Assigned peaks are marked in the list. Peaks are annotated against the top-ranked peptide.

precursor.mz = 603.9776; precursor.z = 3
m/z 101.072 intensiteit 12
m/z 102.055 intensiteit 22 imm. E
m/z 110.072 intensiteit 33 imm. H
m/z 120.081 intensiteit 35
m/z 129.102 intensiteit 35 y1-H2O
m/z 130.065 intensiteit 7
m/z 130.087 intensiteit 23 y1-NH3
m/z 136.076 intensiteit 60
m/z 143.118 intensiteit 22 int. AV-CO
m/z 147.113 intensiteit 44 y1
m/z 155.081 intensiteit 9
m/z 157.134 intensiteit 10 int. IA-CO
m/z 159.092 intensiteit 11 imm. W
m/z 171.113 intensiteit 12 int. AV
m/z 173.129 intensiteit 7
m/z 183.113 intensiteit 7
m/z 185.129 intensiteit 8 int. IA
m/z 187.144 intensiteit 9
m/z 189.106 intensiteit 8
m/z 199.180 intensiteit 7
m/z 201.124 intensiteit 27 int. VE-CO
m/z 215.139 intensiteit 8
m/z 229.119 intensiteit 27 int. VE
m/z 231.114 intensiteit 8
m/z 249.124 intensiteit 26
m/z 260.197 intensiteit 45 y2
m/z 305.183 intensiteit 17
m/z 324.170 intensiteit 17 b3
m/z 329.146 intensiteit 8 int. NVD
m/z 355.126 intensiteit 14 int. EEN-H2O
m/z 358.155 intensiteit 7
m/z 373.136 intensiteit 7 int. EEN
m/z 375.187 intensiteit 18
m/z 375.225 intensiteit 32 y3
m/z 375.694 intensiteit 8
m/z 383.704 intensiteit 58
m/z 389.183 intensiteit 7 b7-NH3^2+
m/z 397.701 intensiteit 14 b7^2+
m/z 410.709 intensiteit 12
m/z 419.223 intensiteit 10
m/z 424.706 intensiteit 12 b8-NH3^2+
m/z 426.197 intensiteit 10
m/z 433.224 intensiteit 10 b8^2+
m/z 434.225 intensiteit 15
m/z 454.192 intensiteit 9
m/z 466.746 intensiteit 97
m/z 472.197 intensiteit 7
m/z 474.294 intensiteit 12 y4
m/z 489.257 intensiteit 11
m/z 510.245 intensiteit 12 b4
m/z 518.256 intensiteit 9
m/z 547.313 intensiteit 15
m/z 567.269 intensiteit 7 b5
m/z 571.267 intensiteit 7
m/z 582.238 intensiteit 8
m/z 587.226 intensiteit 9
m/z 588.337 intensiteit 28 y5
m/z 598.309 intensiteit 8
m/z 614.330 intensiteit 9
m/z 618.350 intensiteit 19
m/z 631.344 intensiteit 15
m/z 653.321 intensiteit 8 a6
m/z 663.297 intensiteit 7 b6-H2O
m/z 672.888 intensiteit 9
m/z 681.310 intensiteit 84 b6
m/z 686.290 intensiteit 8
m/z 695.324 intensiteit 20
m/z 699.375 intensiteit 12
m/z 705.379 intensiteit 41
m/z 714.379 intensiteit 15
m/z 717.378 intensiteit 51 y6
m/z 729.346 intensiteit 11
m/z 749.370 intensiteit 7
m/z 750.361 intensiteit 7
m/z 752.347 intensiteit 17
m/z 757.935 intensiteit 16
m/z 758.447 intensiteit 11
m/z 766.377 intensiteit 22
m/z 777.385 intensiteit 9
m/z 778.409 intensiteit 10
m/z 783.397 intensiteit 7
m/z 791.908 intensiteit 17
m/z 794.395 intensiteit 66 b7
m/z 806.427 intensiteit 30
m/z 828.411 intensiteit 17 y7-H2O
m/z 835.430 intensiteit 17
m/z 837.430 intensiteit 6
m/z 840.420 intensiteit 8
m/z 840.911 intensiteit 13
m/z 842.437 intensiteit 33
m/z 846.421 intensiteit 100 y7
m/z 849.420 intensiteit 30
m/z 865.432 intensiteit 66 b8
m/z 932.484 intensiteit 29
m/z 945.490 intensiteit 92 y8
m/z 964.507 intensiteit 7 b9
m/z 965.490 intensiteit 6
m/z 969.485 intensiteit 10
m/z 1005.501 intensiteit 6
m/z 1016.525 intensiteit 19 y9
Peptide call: VSHWGNIAVEENVDLK
Match probability: 0.99
Chemical formula: C80H124N22O26 | Precursor error: +2.9 ppm | Species: Homo sapiens | Residues whose order the peaks leave open: V1-H3

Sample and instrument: Organism: Homo sapiens. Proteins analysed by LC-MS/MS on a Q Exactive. Sample details: method: Q Exactive, LC-MS/MS. Precursor fragmentation: HCD.